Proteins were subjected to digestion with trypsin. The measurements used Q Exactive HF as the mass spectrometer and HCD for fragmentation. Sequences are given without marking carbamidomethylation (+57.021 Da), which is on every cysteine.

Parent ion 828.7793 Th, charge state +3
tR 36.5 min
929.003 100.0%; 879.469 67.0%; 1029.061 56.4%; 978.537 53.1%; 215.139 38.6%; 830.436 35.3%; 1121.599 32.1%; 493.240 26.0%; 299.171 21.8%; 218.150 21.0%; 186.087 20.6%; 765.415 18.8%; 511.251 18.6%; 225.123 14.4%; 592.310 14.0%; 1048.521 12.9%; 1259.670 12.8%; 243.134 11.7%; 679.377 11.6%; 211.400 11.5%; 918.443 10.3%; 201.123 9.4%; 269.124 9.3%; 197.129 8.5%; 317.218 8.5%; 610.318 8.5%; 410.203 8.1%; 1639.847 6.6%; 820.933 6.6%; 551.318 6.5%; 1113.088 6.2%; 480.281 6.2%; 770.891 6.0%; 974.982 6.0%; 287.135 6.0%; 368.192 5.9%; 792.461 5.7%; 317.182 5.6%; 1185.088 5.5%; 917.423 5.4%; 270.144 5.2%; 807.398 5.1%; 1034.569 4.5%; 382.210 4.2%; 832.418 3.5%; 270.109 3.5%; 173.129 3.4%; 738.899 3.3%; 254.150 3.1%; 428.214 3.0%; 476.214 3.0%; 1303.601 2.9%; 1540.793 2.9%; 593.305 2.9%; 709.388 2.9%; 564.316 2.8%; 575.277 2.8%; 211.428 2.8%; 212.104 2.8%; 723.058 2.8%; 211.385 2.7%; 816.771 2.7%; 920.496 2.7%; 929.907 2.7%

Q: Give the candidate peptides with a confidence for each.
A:
* ELGQTVVVENRPGAGGQIGAAYVAK: 0.99

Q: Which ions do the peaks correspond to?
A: 218.15 y2; 317.22 y3; 480.28 y4; 551.32 y5; 679.38 y7; 792.46 y8; 1034.57 y11; 1259.67 y14; 765.42 y16++; 879.47 y18++; 929.00 y19++; 978.54 y20++; 1029.06 y21++; 1121.60 y23++; 243.13 b2; 428.21 b4; 201.12 y2-NH3; 820.93 y17-H2O++; 920.50 y19-NH3++; 1113.09 y23-NH3++; 225.12 b2-H2O; 410.20 b4-H2O; 511.25 b5-H2O; 610.32 b6-H2O; 709.39 b7-H2O; 215.14 a2; 186.09 GQ internal; 269.12 GQT-H2O internal; 287.14 GQT internal; 299.17 LGQ internal

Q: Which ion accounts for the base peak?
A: That peak, m/z 929.003, is y19++: the last 19 residues (VVENRPGAGGQIGAAYVAK), charge 2+.

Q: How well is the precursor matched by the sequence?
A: The m/z calculates to 828.7784, so the error is +1.1 ppm.

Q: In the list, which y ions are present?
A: y2, y3, y4, y5, y7, y8, y11, y14, y16, y18, y19, y20, y21 and y23.

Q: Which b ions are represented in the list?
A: b2 and b4.